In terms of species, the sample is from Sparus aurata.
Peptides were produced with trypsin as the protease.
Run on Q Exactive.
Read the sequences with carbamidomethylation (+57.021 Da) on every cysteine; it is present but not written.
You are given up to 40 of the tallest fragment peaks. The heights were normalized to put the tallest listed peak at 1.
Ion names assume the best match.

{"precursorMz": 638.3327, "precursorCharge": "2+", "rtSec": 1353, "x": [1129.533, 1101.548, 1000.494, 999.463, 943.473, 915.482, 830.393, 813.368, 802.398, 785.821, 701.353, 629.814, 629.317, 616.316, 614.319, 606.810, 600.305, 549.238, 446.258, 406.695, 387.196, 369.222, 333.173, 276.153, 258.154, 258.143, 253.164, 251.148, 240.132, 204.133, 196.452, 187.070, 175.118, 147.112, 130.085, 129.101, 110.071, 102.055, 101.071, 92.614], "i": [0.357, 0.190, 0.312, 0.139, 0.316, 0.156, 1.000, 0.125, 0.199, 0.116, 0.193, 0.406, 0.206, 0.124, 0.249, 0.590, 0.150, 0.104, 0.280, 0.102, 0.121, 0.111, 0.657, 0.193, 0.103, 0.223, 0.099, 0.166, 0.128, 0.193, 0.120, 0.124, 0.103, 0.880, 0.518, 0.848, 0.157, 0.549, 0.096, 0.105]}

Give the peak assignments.
147.112	y(1) +K
276.153	y(2) +E
333.173	y(3) +G
446.258	y(4) +I
258.154	b(2) +RT
387.196	b(3) +E
600.305	b(5) +VN
701.353	b(6) +T
830.393	b(7) +E
943.473	b(8) +I
1000.494	b(9) +G
1129.533	b(10) +E
129.101	y(1)-18
130.085	y(1)-17
258.143	y(2)-18
813.368	b(7)-17
406.695	b(7)-18^2
802.398	a(7)
915.482	a(8)
1101.548	a(10)
629.317	prec-18^2
629.814	prec-17^2
187.070	int. GE
102.055	Imm-E

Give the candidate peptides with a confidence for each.
RTEVNTEIGEK, probability 0.99

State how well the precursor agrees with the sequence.
Theory gives m/z 638.3306; the error is then +3.3 ppm.

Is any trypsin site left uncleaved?
1: after R1.

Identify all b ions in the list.
b2, b3, b5, b6, b7, b8, b9 and b10.